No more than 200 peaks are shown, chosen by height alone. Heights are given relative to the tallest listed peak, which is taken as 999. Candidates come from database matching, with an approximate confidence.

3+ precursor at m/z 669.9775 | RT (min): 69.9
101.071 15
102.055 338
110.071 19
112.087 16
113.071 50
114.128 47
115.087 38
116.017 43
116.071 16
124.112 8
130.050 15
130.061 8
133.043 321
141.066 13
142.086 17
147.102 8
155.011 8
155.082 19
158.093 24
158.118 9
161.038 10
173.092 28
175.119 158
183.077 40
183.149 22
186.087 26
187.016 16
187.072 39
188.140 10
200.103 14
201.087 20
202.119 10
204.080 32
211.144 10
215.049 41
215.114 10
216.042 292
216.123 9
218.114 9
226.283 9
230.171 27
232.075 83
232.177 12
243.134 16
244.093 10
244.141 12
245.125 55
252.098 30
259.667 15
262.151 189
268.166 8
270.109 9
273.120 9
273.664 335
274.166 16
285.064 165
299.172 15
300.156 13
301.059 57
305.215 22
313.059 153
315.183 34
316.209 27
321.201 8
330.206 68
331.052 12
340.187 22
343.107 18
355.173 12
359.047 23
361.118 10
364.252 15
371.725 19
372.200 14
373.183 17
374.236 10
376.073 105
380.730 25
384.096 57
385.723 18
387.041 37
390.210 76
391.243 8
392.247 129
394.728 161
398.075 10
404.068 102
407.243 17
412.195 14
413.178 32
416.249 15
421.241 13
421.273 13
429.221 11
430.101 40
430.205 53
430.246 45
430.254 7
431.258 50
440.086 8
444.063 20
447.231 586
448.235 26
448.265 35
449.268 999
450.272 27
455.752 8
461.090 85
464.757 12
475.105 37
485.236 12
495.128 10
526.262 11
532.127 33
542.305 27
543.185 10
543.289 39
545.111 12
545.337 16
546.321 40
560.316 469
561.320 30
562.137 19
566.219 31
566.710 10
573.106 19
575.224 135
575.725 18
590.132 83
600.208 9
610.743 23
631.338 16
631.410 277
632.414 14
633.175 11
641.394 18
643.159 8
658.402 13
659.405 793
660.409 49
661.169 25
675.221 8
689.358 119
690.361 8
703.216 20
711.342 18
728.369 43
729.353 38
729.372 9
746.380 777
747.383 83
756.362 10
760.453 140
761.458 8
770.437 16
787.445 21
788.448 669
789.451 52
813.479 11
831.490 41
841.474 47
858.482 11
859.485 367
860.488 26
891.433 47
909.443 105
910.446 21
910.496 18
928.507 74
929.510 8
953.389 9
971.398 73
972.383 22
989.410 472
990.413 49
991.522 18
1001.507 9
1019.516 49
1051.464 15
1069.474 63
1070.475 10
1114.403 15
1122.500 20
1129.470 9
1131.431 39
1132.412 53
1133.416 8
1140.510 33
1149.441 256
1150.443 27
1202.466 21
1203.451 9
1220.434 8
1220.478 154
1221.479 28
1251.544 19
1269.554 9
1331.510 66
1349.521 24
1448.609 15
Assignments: {"175.12": "y1 +R", "262.15": "y2 +S", "390.21": "y3 +Q", "447.23": "y4 +G", "560.32": "y5 +L", "689.36": "y6 +E", "746.38": "y7 +G", "989.41": "y8 +Y[+79.9663]", "1149.44": "y9 +C[+57.0215]", "575.22": "y9++", "1220.48": "y10 +A", "610.74": "y10++", "1349.52": "y11 +E", "392.25": "b1 +[+304.2071]-S", "449.27": "b2 +G", "546.32": "b3 +P", "659.41": "b4 +L", "788.45": "b5 +E", "859.49": "b6 +A", "1019.52": "b7 +C[+57.0215]", "1448.61": "b10 +Y[+79.9663]GE", "158.09": "y1-NH3", "244.14": "y2-H2O", "245.13": "y2-NH3", "372.20": "y3-H2O", "373.18": "y3-NH3", "429.22": "y4-H2O", "430.21": "y4-NH3", "215.11": "y4-H2O++", "542.31": "y5-H2O", "543.29": "y5-NH3", "728.37": "y7-H2O", "729.35": "y7-NH3", "971.40": "y8-H2O", "972.38": "y8-NH3", "1131.43": "y9-H2O", "1132.41": "y9-NH3", "566.22": "y9-H2O++", "566.71": "y9-NH3++", "1202.47": "y10-H2O", "1203.45": "y10-NH3", "1331.51": "y11-H2O", "431.26": "b2-H2O", "641.39": "b4-H2O", "770.44": "b5-H2O", "841.47": "b6-H2O", "1001.51": "b7-H2O", "364.25": "a1", "421.27": "a2", "631.41": "a4", "760.45": "a5", "831.49": "a6", "991.52": "a7", "155.08": "GP internal", "173.09": "EA-CO internal", "183.08": "EA-H2O internal", "183.15": "PL-CO internal", "186.09": "GQ internal", "187.07": "GE internal", "201.09": "EA internal", "204.08": "AC[+57.0215]-CO internal", "211.14": "PL internal", "232.08": "AC[+57.0215] internal", "243.13": "LE internal", "268.17": "GPL internal", "273.12": "GQS internal", "299.17": "LGQ internal", "300.16": "GEL internal", "301.06": "Y[+79.9663]G internal", "340.19": "PLE internal", "343.11": "EAC[+57.0215]-H2O internal", "361.12": "EAC[+57.0215] internal", "376.07": "C[+57.0215]Y[+79.9663]-CO internal", "404.07": "C[+57.0215]Y[+79.9663] internal", "430.10": "Y[+79.9663]GE internal", "461.09": "C[+57.0215]Y[+79.9663]G internal", "475.11": "AC[+57.0215]Y[+79.9663] internal", "532.13": "AC[+57.0215]Y[+79.9663]G internal", "543.19": "Y[+79.9663]GEL internal", "590.13": "C[+57.0215]Y[+79.9663]GE internal", "101.07": "immonium Q", "102.06": "immonium E", "112.09": "immonium R-NH3", "133.04": "immonium C(cam)", "216.04": "immonium Y(ph)", "305.22": "intact tag", "448.24": "y4 M+1", "450.27": "b2 M+1", "561.32": "y5 M+1", "575.73": "y9++ M+1", "632.41": "a4 M+1", "660.41": "b4 M+1", "690.36": "y6 M+1", "729.37": "y7-H2O M+1", "747.38": "y7 M+1", "761.46": "a5 M+1", "789.45": "b5 M+1", "860.49": "b6 M+1", "990.41": "y8 M+1", "1133.42": "y9-NH3 M+1", "1150.44": "y9 M+1", "1221.48": "y10 M+1"}
Hits: {"[+304.2071]-SGPLEAC[+57.0215]Y[+79.9663]GELGQSR": "high, 99%"}
Modified residues: a TMTpro tag on the N-terminus, carbamidomethylation on C7 and phosphorylation on Y8
Chemical formula: C75[13C]7H132N21[15N]2O31PS
Calculated mass: 2006.9093 Da
Precursor mass error: +0.7 ppm
Explained intensity: 79%
Bonds covered: 14 of 14
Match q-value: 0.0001
Protein: Myotubularin-related protein 10 (MTMR10, Q9NXD2)
Position in protein: 701-715
Taxon: Homo sapiens
Precursor neutral mass: 2006.911 Da

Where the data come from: The sample was taken from Homo sapiens. The proteins were cleaved with trypsin. Acquired on Orbitrap Exploris 480 with HCD.